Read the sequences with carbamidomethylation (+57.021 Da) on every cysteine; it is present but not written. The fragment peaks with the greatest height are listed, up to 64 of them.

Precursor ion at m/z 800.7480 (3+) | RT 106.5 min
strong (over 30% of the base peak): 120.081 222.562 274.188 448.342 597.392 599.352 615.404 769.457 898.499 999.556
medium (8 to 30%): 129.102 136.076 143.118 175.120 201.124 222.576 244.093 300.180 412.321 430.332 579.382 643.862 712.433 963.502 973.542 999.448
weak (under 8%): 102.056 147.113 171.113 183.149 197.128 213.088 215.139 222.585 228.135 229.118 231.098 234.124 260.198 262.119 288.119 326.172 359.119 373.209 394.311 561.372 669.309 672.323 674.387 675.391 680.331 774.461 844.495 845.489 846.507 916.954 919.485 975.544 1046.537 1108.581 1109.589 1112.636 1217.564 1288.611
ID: GLNEDELLDFAALTEGLPLDVR
Confidence: 99%
Modified residues: none
Elemental formula: C106H170N26O37
Calculated mass: 2399.2220 Da
Error: +0.1 ppm
Share of listed intensity explained: 53%
Protein match: Molybdenum cofactor biosynthesis protein 1 (MOCS1, Q9NZB8)
Neutral mass: 2399.222 Da
Stretches of unproven order: G1-L2, N3-A11, P18-D20
What each peak is: [(175.120, "y1"), (274.188, "y2"), (599.352, "y5"), (300.180, "y5++"), (712.433, "y6"), (769.457, "y7"), (898.499, "y8"), (999.556, "y9"), (1112.636, "y10"), (171.113, "b2"), (1217.564, "b11"), (1288.611, "b12"), (143.118, "a2"), (197.128, "int. LT-H2O"), (201.124, "int. LD-CO"), (213.088, "int. TE-H2O"), (215.139, "int. LT"), (228.135, "int. LN"), (229.118, "int. LD"), (231.098, "int. TE"), (244.093, "int. NE"), (288.119, "int. TEG"), (326.172, "int. PLD"), (359.119, "int. NED"), (102.056, "imm E"), (120.081, "imm F")]

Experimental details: The sample was prepared from Homo sapiens. Sample conditions: material: kidney tissue; method: LC-MS/MS, Q Exactive HF. Digestion of the proteins employed trypsin. MS2 fragmentation method: HCD.